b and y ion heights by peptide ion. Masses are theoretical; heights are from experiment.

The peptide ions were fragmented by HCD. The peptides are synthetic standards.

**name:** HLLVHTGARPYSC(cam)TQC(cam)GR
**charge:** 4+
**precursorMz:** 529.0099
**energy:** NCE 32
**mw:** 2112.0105
m/z & rel_int (%) & ion \\
175.119 & 4 & y1 \\
232.140 & 2 & y2 \\
251.150 & 25 & b2 \\
300.684 & 25 & b5++ \\
329.195 & 2 & b9+++ \\
351.208 & 9 & b6++ \\
364.234 & 14 & b3 \\
391.158 & 1 & y6++ \\
392.171 & 14 & y3 \\
444.911 & 1 & b12+++ \\
463.303 & 35 & b4 \\
550.912 & 19 & y14+++ \\
600.362 & 1 & b5 \\
621.277 & 13 & y5 \\
621.630 & 7 & y16+++ \\
642.782 & 2 & y10++ \\
659.324 & 14 & y17+++ \\
666.862 & 4 & b12++ \\
678.301 & 6 & y11++ \\
706.812 & 62 & y12++ \\
746.878 & 4 & b13++ \\
757.335 & 100 & y13++ \\
781.308 & 2 & y6 \\
825.865 & 13 & y14++ \\
868.340 & 2 & y7 \\
875.399 & 4 & y15++ \\
1128.456 & 5 & y9 \\

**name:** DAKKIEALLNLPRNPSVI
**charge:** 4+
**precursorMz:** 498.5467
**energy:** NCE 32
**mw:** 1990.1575
m/z & rel_int (%) & ion \\
132.102 & 100 & y1 \\
187.071 & 8 & b2 \\
231.170 & 19 & y2 \\
315.166 & 2 & b3 \\
343.198 & 1 & b6++ \\
343.203 & 1 & y6++ \\
378.716 & 2 & b7++ \\
415.255 & 1 & y4 \\
435.258 & 19 & b8++ \\
436.262 & 2 & b12+++ \\
443.261 & 6 & b4 \\
488.296 & 4 & b13+++ \\
491.800 & 24 & b9++ \\
526.310 & 57 & b14+++ \\
548.822 & 37 & b10++ \\
556.345 & 8 & b5 \\
558.661 & 1 & b15+++ \\
587.672 & 2 & b16+++ \\
605.364 & 15 & b11++ \\
685.388 & 4 & b6 \\
685.399 & 4 & y6 \\
731.941 & 2 & b13++ \\
756.425 & 6 & b7 \\
782.452 & 5 & y7 \\
788.962 & 40 & b14++ \\
837.489 & 1 & b15++ \\
869.509 & 13 & b8 \\
881.005 & 15 & b16++ \\
982.593 & 5 & b9 \\
1096.636 & 4 & b10 \\
1209.720 & 2 & b11 \\

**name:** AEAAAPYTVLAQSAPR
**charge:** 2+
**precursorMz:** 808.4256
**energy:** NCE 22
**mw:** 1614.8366
m/z & rel_int (%) & ion \\
175.119 & 1 & y1 \\
201.087 & 5 & b2 \\
272.124 & 14 & b3 \\
272.172 & 9 & y2 \\
343.161 & 24 & b4 \\
343.209 & 4 & y3 \\
414.198 & 47 & b5 \\
430.241 & 6 & y4 \\
511.251 & 1 & b6 \\
558.299 & 5 & y5 \\
601.830 & 32 & y11++ \\
629.337 & 10 & y6 \\
637.349 & 12 & y12++ \\
672.867 & 2 & y13++ \\
674.314 & 2 & b7 \\
708.386 & 4 & y14++ \\
742.421 & 11 & y7 \\
772.907 & 1 & y15++ \\
775.362 & 2 & b8 \\
841.489 & 5 & y8 \\
874.430 & 4 & b9 \\
942.537 & 6 & y9 \\
987.515 & 3 & b10 \\
1058.552 & 2 & b11 \\
1105.600 & 3 & y10 \\
1186.610 & 2 & b12 \\
1202.653 & 100 & y11 \\
1273.690 & 12 & y12 \\
1344.727 & 3 & y13 \\
1415.764 & 1 & y14 \\

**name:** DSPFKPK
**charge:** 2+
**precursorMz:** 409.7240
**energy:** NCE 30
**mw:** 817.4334
m/z & rel_int (%) & ion \\
147.113 & 17 & y1 \\
203.066 & 19 & b2 \\
244.166 & 27 & y2 \\
308.694 & 100 & y5++ \\
352.211 & 10 & y6++ \\
372.261 & 12 & y3 \\
519.329 & 25 & y4 \\
616.382 & 54 & y5 \\

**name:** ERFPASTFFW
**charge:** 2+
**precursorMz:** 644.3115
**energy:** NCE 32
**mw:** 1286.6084
m/z & rel_int (%) & ion \\
205.097 & 72 & y1 \\
286.151 & 7 & b2 \\
301.158 & 2 & b5++ \\
352.166 & 52 & y2 \\
395.198 & 3 & b7++ \\
433.219 & 6 & b3 \\
468.732 & 3 & b8++ \\
601.309 & 8 & b5 \\
688.341 & 9 & b6 \\
789.389 & 44 & b7 \\
936.457 & 100 & b8 \\
1083.526 & 60 & b9 \\

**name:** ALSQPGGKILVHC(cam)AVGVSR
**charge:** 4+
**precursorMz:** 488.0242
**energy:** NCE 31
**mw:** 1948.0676
m/z & rel_int (%) & ion \\
175.119 & 8 & y1 \\
185.128 & 17 & b2 \\
262.151 & 2 & y2 \\
374.692 & 4 & y7++ \\
418.241 & 14 & y4 \\
443.222 & 14 & y8++ \\
492.756 & 3 & y9++ \\
517.293 & 89 & y15+++ \\
549.298 & 3 & y10++ \\
588.346 & 16 & y6 \\
588.989 & 8 & y17+++ \\
605.840 & 4 & y11++ \\
626.684 & 4 & y18+++ \\
681.372 & 10 & b13++ \\
698.398 & 5 & y13++ \\
726.909 & 13 & y14++ \\
748.377 & 21 & y7 \\
766.424 & 5 & b15++ \\
775.435 & 100 & y15++ \\
885.436 & 14 & y8 \\
984.504 & 9 & y9 \\
1097.588 & 9 & y10 \\
1210.672 & 3 & y11 \\